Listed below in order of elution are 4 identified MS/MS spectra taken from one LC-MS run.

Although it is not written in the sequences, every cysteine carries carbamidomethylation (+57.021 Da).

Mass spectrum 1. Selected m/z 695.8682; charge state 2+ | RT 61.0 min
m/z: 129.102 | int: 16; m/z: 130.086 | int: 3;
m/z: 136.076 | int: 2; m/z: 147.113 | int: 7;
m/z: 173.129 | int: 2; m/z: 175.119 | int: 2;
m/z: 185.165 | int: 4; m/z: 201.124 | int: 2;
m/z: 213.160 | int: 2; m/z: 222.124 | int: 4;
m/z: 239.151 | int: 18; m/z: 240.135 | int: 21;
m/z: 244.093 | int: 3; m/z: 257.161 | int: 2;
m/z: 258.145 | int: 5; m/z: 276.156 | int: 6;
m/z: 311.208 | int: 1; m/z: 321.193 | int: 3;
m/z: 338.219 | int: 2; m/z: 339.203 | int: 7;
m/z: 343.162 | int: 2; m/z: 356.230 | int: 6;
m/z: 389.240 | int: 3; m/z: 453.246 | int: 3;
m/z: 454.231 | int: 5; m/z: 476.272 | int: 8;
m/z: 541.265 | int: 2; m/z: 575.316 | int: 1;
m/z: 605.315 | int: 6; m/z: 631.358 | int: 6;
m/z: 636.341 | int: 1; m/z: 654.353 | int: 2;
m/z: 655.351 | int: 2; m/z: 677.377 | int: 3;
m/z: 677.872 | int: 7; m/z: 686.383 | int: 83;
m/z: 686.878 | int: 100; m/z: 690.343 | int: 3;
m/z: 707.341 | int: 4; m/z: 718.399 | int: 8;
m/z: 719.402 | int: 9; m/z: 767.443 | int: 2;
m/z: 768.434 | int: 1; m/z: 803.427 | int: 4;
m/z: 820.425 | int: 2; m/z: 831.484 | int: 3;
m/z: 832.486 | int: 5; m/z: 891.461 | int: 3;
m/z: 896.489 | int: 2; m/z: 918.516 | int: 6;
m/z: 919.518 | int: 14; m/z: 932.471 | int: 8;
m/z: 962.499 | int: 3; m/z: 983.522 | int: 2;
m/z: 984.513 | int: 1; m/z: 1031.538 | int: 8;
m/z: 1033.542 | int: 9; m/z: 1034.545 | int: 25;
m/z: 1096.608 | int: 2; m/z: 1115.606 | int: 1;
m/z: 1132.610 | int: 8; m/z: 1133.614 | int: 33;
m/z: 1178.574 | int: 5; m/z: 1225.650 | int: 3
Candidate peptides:
  VLSEAAISACLEK: 90%
Assignments:
m/z: 129.102 | int: 16 | ann: y1-H2O; m/z: 130.086 | int: 3 | ann: y1-NH3;
m/z: 136.076 | int: 2 | ann: unknown; m/z: 147.113 | int: 7 | ann: y1;
m/z: 173.129 | int: 2 | ann: unknown; m/z: 175.119 | int: 2 | ann: unknown;
m/z: 185.165 | int: 4 | ann: a2; m/z: 201.124 | int: 2 | ann: unknown;
m/z: 213.160 | int: 2 | ann: b2; m/z: 222.124 | int: 4 | ann: unknown;
m/z: 239.151 | int: 18 | ann: unknown; m/z: 240.135 | int: 21 | ann: unknown;
m/z: 244.093 | int: 3 | ann: unknown; m/z: 257.161 | int: 2 | ann: unknown;
m/z: 258.145 | int: 5 | ann: y2-H2O; m/z: 276.156 | int: 6 | ann: y2;
m/z: 311.208 | int: 1 | ann: unknown; m/z: 321.193 | int: 3 | ann: unknown;
m/z: 338.219 | int: 2 | ann: unknown; m/z: 339.203 | int: 7 | ann: unknown;
m/z: 343.162 | int: 2 | ann: unknown; m/z: 356.230 | int: 6 | ann: unknown;
m/z: 389.240 | int: 3 | ann: y3; m/z: 453.246 | int: 3 | ann: unknown;
m/z: 454.231 | int: 5 | ann: unknown; m/z: 476.272 | int: 8 | ann: unknown;
m/z: 541.265 | int: 2 | ann: unknown; m/z: 575.316 | int: 1 | ann: unknown;
m/z: 605.315 | int: 6 | ann: unknown; m/z: 631.358 | int: 6 | ann: unknown;
m/z: 636.341 | int: 1 | ann: unknown; m/z: 654.353 | int: 2 | ann: unknown;
m/z: 655.351 | int: 2 | ann: unknown; m/z: 677.377 | int: 3 | ann: unknown;
m/z: 677.872 | int: 7 | ann: unknown; m/z: 686.383 | int: 83 | ann: unknown;
m/z: 686.878 | int: 100 | ann: unknown; m/z: 690.343 | int: 3 | ann: unknown;
m/z: 707.341 | int: 4 | ann: y6; m/z: 718.399 | int: 8 | ann: unknown;
m/z: 719.402 | int: 9 | ann: unknown; m/z: 767.443 | int: 2 | ann: unknown;
m/z: 768.434 | int: 1 | ann: unknown; m/z: 803.427 | int: 4 | ann: unknown;
m/z: 820.425 | int: 2 | ann: y7; m/z: 831.484 | int: 3 | ann: unknown;
m/z: 832.486 | int: 5 | ann: unknown; m/z: 891.461 | int: 3 | ann: y8;
m/z: 896.489 | int: 2 | ann: unknown; m/z: 918.516 | int: 6 | ann: unknown;
m/z: 919.518 | int: 14 | ann: unknown; m/z: 932.471 | int: 8 | ann: unknown;
m/z: 962.499 | int: 3 | ann: y9; m/z: 983.522 | int: 2 | ann: unknown;
m/z: 984.513 | int: 1 | ann: unknown; m/z: 1031.538 | int: 8 | ann: unknown;
m/z: 1033.542 | int: 9 | ann: unknown; m/z: 1034.545 | int: 25 | ann: unknown;
m/z: 1096.608 | int: 2 | ann: unknown; m/z: 1115.606 | int: 1 | ann: unknown;
m/z: 1132.610 | int: 8 | ann: unknown; m/z: 1133.614 | int: 33 | ann: unknown;
m/z: 1178.574 | int: 5 | ann: y11; m/z: 1225.650 | int: 3 | ann: unknown
Apparently also in the isolation window: QKVDSLLESLEK (2+), giving b2 257.161, b3 356.230, y4 476.272, y5 605.315, y6 718.399, y7 831.484, y8 918.516, y9 1033.542, y10 1132.610

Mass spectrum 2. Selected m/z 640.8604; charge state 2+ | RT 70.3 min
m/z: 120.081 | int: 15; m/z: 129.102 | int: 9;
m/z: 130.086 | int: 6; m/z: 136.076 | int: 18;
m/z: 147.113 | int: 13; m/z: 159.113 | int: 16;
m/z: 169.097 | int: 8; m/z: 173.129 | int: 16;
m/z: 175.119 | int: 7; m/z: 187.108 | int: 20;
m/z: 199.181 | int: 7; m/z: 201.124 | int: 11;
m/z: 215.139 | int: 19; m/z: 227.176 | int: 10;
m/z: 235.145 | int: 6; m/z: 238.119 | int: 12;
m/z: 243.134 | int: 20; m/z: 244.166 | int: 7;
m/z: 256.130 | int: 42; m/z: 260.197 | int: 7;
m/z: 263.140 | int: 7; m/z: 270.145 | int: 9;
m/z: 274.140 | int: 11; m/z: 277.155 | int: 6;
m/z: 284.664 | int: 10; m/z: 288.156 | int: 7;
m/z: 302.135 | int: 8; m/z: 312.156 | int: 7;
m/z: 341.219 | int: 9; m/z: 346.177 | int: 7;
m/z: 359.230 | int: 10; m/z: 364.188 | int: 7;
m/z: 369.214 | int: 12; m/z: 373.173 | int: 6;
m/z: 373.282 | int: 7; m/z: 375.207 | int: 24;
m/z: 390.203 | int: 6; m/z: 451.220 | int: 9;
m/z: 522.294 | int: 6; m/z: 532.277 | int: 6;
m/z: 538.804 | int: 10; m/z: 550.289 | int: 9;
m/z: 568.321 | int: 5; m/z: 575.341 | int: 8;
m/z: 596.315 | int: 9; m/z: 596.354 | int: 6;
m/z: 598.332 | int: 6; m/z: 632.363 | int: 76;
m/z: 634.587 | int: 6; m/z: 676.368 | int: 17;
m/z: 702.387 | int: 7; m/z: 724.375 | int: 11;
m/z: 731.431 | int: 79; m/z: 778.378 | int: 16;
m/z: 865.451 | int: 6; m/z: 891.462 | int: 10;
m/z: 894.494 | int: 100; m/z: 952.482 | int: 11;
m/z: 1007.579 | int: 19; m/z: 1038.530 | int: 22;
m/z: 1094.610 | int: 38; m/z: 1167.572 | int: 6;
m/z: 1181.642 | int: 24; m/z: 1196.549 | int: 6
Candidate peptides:
  VSSLYVGSDLLK: 99%
Assignments:
m/z: 120.081 | int: 15 | ann: unknown; m/z: 129.102 | int: 9 | ann: y1-H2O;
m/z: 130.086 | int: 6 | ann: y1-NH3; m/z: 136.076 | int: 18 | ann: immonium Y;
m/z: 147.113 | int: 13 | ann: y1; m/z: 159.113 | int: 16 | ann: a2;
m/z: 169.097 | int: 8 | ann: b2-H2O; m/z: 173.129 | int: 16 | ann: SL-CO internal;
m/z: 175.119 | int: 7 | ann: unknown; m/z: 187.108 | int: 20 | ann: b2;
m/z: 199.181 | int: 7 | ann: LL-CO internal; m/z: 201.124 | int: 11 | ann: SL internal;
m/z: 215.139 | int: 19 | ann: unknown; m/z: 227.176 | int: 10 | ann: LL internal;
m/z: 235.145 | int: 6 | ann: YV-CO internal; m/z: 238.119 | int: 12 | ann: unknown;
m/z: 243.134 | int: 20 | ann: unknown; m/z: 244.166 | int: 7 | ann: unknown;
m/z: 256.130 | int: 42 | ann: b3-H2O; m/z: 260.197 | int: 7 | ann: y2;
m/z: 263.140 | int: 7 | ann: YV internal; m/z: 270.145 | int: 9 | ann: SSL-H2O internal;
m/z: 274.140 | int: 11 | ann: b3; m/z: 277.155 | int: 6 | ann: LY internal;
m/z: 284.664 | int: 10 | ann: unknown; m/z: 288.156 | int: 7 | ann: SSL internal;
m/z: 302.135 | int: 8 | ann: unknown; m/z: 312.156 | int: 7 | ann: unknown;
m/z: 341.219 | int: 9 | ann: unknown; m/z: 346.177 | int: 7 | ann: SLY-H2O internal;
m/z: 359.230 | int: 10 | ann: unknown; m/z: 364.188 | int: 7 | ann: SLY internal;
m/z: 369.214 | int: 12 | ann: b4-H2O; m/z: 373.173 | int: 6 | ann: GSDL internal;
m/z: 373.282 | int: 7 | ann: y3; m/z: 375.207 | int: 24 | ann: unknown;
m/z: 390.203 | int: 6 | ann: unknown; m/z: 451.220 | int: 9 | ann: SSLY internal;
m/z: 522.294 | int: 6 | ann: a5; m/z: 532.277 | int: 6 | ann: b5-H2O;
m/z: 538.804 | int: 10 | ann: y10-H2O++; m/z: 550.289 | int: 9 | ann: b5;
m/z: 568.321 | int: 5 | ann: unknown; m/z: 575.341 | int: 8 | ann: y5;
m/z: 596.315 | int: 9 | ann: unknown; m/z: 596.354 | int: 6 | ann: unknown;
m/z: 598.332 | int: 6 | ann: unknown; m/z: 632.363 | int: 76 | ann: y6;
m/z: 634.587 | int: 6 | ann: unknown; m/z: 676.368 | int: 17 | ann: unknown;
m/z: 702.387 | int: 7 | ann: unknown; m/z: 724.375 | int: 11 | ann: unknown;
m/z: 731.431 | int: 79 | ann: y7; m/z: 778.378 | int: 16 | ann: unknown;
m/z: 865.451 | int: 6 | ann: unknown; m/z: 891.462 | int: 10 | ann: unknown;
m/z: 894.494 | int: 100 | ann: y8; m/z: 952.482 | int: 11 | ann: unknown;
m/z: 1007.579 | int: 19 | ann: y9; m/z: 1038.530 | int: 22 | ann: unknown;
m/z: 1094.610 | int: 38 | ann: y10; m/z: 1167.572 | int: 6 | ann: unknown;
m/z: 1181.642 | int: 24 | ann: y11; m/z: 1196.549 | int: 6 | ann: unknown
Apparently also in the isolation window: IEFLNEASVMK (2+), giving b2 243.134, b3 390.203, y7 778.378, y8 891.462, y9 1038.530, y10 1167.572

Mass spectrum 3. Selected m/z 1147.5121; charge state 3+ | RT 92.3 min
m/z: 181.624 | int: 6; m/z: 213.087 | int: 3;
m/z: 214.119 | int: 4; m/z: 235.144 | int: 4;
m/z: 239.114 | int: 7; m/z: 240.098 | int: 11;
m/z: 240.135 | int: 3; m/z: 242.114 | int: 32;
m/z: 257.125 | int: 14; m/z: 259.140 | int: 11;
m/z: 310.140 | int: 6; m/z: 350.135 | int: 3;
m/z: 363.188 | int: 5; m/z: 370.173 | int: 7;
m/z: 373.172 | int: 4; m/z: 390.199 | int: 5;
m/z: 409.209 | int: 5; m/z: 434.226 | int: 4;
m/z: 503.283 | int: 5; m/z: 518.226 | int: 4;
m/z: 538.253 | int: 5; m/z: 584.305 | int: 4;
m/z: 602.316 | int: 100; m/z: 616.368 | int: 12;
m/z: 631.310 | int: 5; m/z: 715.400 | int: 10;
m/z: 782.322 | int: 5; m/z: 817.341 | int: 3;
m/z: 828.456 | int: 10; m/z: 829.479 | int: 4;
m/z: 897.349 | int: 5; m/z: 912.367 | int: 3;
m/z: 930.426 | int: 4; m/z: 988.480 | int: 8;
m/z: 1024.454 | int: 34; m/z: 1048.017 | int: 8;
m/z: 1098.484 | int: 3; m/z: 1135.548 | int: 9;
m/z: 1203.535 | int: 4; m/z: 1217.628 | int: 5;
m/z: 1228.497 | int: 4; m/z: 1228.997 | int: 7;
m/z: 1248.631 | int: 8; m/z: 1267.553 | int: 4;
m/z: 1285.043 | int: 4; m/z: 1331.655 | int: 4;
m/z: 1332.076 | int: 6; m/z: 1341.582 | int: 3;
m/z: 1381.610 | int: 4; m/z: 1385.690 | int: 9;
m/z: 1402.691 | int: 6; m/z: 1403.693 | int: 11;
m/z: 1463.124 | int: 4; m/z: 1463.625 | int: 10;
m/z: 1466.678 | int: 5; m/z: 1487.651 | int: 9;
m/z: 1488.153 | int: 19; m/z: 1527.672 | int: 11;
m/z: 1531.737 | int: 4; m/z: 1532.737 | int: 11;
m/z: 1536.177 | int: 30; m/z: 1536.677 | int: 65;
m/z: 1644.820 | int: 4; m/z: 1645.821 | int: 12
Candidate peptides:
  (+42.01)-AQQPPDVEEDDCLSEYHHLFCPDLLQDK: 99%
Assignments:
m/z: 181.624 | int: 6 | ann: unknown; m/z: 213.087 | int: 3 | ann: unknown;
m/z: 214.119 | int: 4 | ann: a2; m/z: 235.144 | int: 4 | ann: unknown;
m/z: 239.114 | int: 7 | ann: unknown; m/z: 240.098 | int: 11 | ann: unknown;
m/z: 240.135 | int: 3 | ann: unknown; m/z: 242.114 | int: 32 | ann: b2;
m/z: 257.125 | int: 14 | ann: unknown; m/z: 259.140 | int: 11 | ann: unknown;
m/z: 310.140 | int: 6 | ann: PPD internal; m/z: 350.135 | int: 3 | ann: unknown;
m/z: 363.188 | int: 5 | ann: unknown; m/z: 370.173 | int: 7 | ann: b3;
m/z: 373.172 | int: 4 | ann: y3-NH3; m/z: 390.199 | int: 5 | ann: y3;
m/z: 409.209 | int: 5 | ann: PPDV internal; m/z: 434.226 | int: 4 | ann: unknown;
m/z: 503.283 | int: 5 | ann: y4; m/z: 518.226 | int: 4 | ann: unknown;
m/z: 538.253 | int: 5 | ann: PPDVE internal; m/z: 584.305 | int: 4 | ann: unknown;
m/z: 602.316 | int: 100 | ann: unknown; m/z: 616.368 | int: 12 | ann: y5;
m/z: 631.310 | int: 5 | ann: unknown; m/z: 715.400 | int: 10 | ann: unknown;
m/z: 782.322 | int: 5 | ann: unknown; m/z: 817.341 | int: 3 | ann: unknown;
m/z: 828.456 | int: 10 | ann: y7; m/z: 829.479 | int: 4 | ann: unknown;
m/z: 897.349 | int: 5 | ann: unknown; m/z: 912.367 | int: 3 | ann: unknown;
m/z: 930.426 | int: 4 | ann: unknown; m/z: 988.480 | int: 8 | ann: y8;
m/z: 1024.454 | int: 34 | ann: y25+++; m/z: 1048.017 | int: 8 | ann: unknown;
m/z: 1098.484 | int: 3 | ann: unknown; m/z: 1135.548 | int: 9 | ann: y9;
m/z: 1203.535 | int: 4 | ann: unknown; m/z: 1217.628 | int: 5 | ann: unknown;
m/z: 1228.497 | int: 4 | ann: unknown; m/z: 1228.997 | int: 7 | ann: unknown;
m/z: 1248.631 | int: 8 | ann: y10; m/z: 1267.553 | int: 4 | ann: y20++;
m/z: 1285.043 | int: 4 | ann: unknown; m/z: 1331.655 | int: 4 | ann: unknown;
m/z: 1332.076 | int: 6 | ann: y21++; m/z: 1341.582 | int: 3 | ann: unknown;
m/z: 1381.610 | int: 4 | ann: y22++; m/z: 1385.690 | int: 9 | ann: y11;
m/z: 1402.691 | int: 6 | ann: unknown; m/z: 1403.693 | int: 11 | ann: unknown;
m/z: 1463.124 | int: 4 | ann: unknown; m/z: 1463.625 | int: 10 | ann: unknown;
m/z: 1466.678 | int: 5 | ann: unknown; m/z: 1487.651 | int: 9 | ann: y24++;
m/z: 1488.153 | int: 19 | ann: y24++ iso1; m/z: 1527.672 | int: 11 | ann: y25-NH3++;
m/z: 1531.737 | int: 4 | ann: unknown; m/z: 1532.737 | int: 11 | ann: unknown;
m/z: 1536.177 | int: 30 | ann: y25++; m/z: 1536.677 | int: 65 | ann: y25++ iso1;
m/z: 1644.820 | int: 4 | ann: unknown; m/z: 1645.821 | int: 12 | ann: unknown
Apparently also in the isolation window: VYEGSILEADCDILIPAASEK (2+), giving y3 363.188, y4 434.226, y6 602.316, y7 715.400, y12 1331.655, y13 1402.691, y14 1531.737, y15 1644.820

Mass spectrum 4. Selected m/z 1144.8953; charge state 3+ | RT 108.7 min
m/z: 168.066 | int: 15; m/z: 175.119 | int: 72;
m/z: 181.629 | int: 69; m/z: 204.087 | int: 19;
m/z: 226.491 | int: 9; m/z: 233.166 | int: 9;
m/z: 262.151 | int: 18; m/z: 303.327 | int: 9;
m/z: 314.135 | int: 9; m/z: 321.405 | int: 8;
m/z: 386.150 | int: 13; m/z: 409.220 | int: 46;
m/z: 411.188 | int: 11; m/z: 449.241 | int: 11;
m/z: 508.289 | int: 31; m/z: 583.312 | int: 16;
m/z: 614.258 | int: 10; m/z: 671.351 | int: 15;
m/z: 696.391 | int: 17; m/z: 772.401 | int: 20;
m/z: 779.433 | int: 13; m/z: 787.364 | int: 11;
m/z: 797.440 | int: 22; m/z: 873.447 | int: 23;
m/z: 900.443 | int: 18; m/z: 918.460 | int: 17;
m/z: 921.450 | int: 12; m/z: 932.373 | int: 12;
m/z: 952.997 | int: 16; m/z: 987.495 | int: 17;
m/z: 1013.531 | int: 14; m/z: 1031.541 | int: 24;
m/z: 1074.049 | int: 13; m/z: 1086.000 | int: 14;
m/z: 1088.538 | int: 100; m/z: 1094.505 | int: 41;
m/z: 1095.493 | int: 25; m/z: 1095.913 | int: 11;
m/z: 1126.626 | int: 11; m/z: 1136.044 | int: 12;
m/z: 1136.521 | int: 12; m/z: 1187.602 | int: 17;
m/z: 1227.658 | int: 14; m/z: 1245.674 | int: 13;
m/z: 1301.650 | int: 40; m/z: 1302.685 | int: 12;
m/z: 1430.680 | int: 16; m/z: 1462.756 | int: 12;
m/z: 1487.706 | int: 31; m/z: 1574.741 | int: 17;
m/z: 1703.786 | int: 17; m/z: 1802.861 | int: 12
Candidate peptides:
  LSFTPDGSLLLTPAGCVESGENVTNTTYVFSR: 99%
Assignments:
m/z: 168.066 | int: 15 | ann: unknown; m/z: 175.119 | int: 72 | ann: y1;
m/z: 181.629 | int: 69 | ann: unknown; m/z: 204.087 | int: 19 | ann: unknown;
m/z: 226.491 | int: 9 | ann: unknown; m/z: 233.166 | int: 9 | ann: unknown;
m/z: 262.151 | int: 18 | ann: y2; m/z: 303.327 | int: 9 | ann: unknown;
m/z: 314.135 | int: 9 | ann: TPD internal; m/z: 321.405 | int: 8 | ann: unknown;
m/z: 386.150 | int: 13 | ann: PAGC internal; m/z: 409.220 | int: 46 | ann: y3;
m/z: 411.188 | int: 11 | ann: unknown; m/z: 449.241 | int: 11 | ann: b4;
m/z: 508.289 | int: 31 | ann: y4; m/z: 583.312 | int: 16 | ann: PDGSLL internal;
m/z: 614.258 | int: 10 | ann: PAGCVE internal; m/z: 671.351 | int: 15 | ann: y5;
m/z: 696.391 | int: 17 | ann: unknown; m/z: 772.401 | int: 20 | ann: y6;
m/z: 779.433 | int: 13 | ann: unknown; m/z: 787.364 | int: 11 | ann: b8-H2O;
m/z: 797.440 | int: 22 | ann: unknown; m/z: 873.447 | int: 23 | ann: y7;
m/z: 900.443 | int: 18 | ann: b9-H2O; m/z: 918.460 | int: 17 | ann: b9;
m/z: 921.450 | int: 12 | ann: unknown; m/z: 932.373 | int: 12 | ann: unknown;
m/z: 952.997 | int: 16 | ann: unknown; m/z: 987.495 | int: 17 | ann: y8;
m/z: 1013.531 | int: 14 | ann: b10-H2O; m/z: 1031.541 | int: 24 | ann: b10;
m/z: 1074.049 | int: 13 | ann: unknown; m/z: 1086.000 | int: 14 | ann: y20-NH3++;
m/z: 1088.538 | int: 100 | ann: y9; m/z: 1094.505 | int: 41 | ann: y20++;
m/z: 1095.493 | int: 25 | ann: unknown; m/z: 1095.913 | int: 11 | ann: unknown;
m/z: 1126.626 | int: 11 | ann: b11-H2O; m/z: 1136.044 | int: 12 | ann: unknown;
m/z: 1136.521 | int: 12 | ann: y21-NH3++; m/z: 1187.602 | int: 17 | ann: y10;
m/z: 1227.658 | int: 14 | ann: b12-H2O; m/z: 1245.674 | int: 13 | ann: b12;
m/z: 1301.650 | int: 40 | ann: y11; m/z: 1302.685 | int: 12 | ann: unknown;
m/z: 1430.680 | int: 16 | ann: y12; m/z: 1462.756 | int: 12 | ann: unknown;
m/z: 1487.706 | int: 31 | ann: y13; m/z: 1574.741 | int: 17 | ann: y14;
m/z: 1703.786 | int: 17 | ann: y15; m/z: 1802.861 | int: 12 | ann: y16

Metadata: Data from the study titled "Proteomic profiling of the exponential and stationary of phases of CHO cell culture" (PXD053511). Source organism: Cricetulus griseus. Sample conditions: strain: CHO-K1GS (non-antibody producing); material: cell pellet; medium: CD FortiCHO with 4 mM L-glutamine; treatment: cycloheximide before harvest; dose: 100 µg/ml for 5 min; time: 96 h (exponential phase). The peptides come from proteins digested with trypsin. Instrument: Orbitrap Eclipse; fragmentation: HCD.